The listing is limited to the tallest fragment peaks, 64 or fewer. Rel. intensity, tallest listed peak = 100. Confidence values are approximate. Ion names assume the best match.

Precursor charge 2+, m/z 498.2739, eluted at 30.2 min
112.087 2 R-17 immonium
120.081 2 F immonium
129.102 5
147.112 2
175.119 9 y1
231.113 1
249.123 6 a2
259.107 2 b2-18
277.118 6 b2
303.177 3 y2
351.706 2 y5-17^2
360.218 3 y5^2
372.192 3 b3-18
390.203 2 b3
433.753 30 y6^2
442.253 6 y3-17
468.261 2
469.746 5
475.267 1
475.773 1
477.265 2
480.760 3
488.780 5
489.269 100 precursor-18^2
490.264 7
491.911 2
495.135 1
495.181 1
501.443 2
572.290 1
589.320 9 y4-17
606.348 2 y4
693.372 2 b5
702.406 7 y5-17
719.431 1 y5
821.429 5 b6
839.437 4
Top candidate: EFLFRQR
Reliability: 98%
Lower-ranked matches: none in contention
Mods: none
Formula: C46H70N14O11
Precursor mass error: -1.6 ppm
Share of listed intensity explained: 82%
Bond coverage: 5 of 6
Precursor neutral mass: 994.533 Da

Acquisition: Ions fragmented via HCD. Source: synthetic peptides.